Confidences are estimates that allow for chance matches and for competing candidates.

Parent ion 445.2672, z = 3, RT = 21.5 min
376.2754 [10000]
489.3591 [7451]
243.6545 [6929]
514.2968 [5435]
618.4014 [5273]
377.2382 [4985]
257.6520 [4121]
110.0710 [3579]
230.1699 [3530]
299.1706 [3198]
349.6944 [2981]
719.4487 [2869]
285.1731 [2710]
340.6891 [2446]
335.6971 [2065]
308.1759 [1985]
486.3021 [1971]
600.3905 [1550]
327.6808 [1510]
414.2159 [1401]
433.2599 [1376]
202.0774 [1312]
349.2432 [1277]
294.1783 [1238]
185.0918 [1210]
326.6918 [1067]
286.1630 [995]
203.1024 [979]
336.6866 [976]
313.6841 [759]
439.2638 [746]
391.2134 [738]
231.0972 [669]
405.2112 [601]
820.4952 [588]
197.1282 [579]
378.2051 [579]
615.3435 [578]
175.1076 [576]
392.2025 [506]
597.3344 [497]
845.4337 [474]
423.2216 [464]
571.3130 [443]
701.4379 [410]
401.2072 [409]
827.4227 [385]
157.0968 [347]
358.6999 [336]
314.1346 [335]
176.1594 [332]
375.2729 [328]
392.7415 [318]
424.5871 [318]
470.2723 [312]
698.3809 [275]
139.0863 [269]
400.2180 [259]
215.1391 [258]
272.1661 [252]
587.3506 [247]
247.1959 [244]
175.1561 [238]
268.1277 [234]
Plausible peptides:
* (tmt)-FHTTEIK(tmt) - 99%
Chemical formula: C56[13C]8H102N12[15N]2O16
Calculated mass: 1332.7807 Da
Precursor mass error: -0.7 ppm
Explained intensity: 69%
Bond coverage: 6 of 6
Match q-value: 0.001
Source protein: GNAT family N-acetyltransferase (EU348_19635, A0A411DSB5)
Location: 107-113
Measured neutral mass: 1332.780 Da
Order not fixed by the main ion series: none
Identified fragments:
mz,ion
110.0710,imm H
175.1076,internal-TT-CO
185.0918,internal-TT-H2O
203.1024,internal-TT
230.1699,whole tag
231.0972,internal-TE
257.6520,b2++
299.1706,b3-H2O++
308.1759,b3++
349.2432,a1
349.6944,b4-H2O++
358.6999,b4++
376.2754,y1
377.2382,b1
414.2159,b5-H2O++
423.2216,b5++
439.2638,precursor-H2O+++
470.2723,y6-H2O++
486.3021,a2
489.3591,y2
514.2968,b2
587.3506,a3
597.3344,b3-H2O
600.3905,y3-H2O
615.3435,b3
618.4014,y3
698.3809,b4-H2O
701.4379,y4-H2O
719.4487,y4
820.4952,y5
827.4227,b5-H2O
845.4337,b5

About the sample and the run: Sample source (organism): Chryseobacterium sp. P567. Sample details: strain: WX1; material: cells; time: 24 h; medium: doxycycline degradation medium. Protease used: trypsin. MS/MS on Orbitrap Exploris 480, fragmentation by HCD.